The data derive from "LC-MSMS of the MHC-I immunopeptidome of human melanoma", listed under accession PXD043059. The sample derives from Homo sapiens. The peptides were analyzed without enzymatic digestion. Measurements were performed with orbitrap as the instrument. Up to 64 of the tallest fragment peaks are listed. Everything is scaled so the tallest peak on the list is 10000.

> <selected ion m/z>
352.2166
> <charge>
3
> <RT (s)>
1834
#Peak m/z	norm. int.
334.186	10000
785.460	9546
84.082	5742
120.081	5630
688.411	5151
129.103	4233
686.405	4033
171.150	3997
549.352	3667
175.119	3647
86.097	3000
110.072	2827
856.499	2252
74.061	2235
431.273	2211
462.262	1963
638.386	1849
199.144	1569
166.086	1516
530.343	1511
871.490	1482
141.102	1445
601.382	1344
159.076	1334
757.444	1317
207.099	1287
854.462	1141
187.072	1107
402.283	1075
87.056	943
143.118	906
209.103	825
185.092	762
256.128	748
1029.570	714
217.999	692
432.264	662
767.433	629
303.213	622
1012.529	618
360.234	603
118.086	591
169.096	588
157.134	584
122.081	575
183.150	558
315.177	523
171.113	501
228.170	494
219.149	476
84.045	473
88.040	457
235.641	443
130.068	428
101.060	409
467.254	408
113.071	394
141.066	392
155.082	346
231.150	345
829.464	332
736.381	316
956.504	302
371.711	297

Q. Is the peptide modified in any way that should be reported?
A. No, none.

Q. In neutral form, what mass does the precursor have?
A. A neutral mass of 1053.628 Da follows from (m/z − 1.00728) × 3.

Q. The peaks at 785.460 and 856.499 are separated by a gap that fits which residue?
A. Observed 71.039, residue mass 71.037, matched to alanine (A).

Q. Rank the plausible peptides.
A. VVAPSAVAGKR
Match probability: 0.99

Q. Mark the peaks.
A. y8 (785.460), imm K-NH3 (84.082), y7 (688.411), a2 (171.150), y1 (175.119), y9 (856.499), y4 (431.273), b2 (199.144), y5 (530.343), y6 (601.382), int APS (256.128), y2 (303.213), y3 (360.234)

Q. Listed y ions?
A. y1, y2, y3, y4, y5, y6, y7, y8 and y9.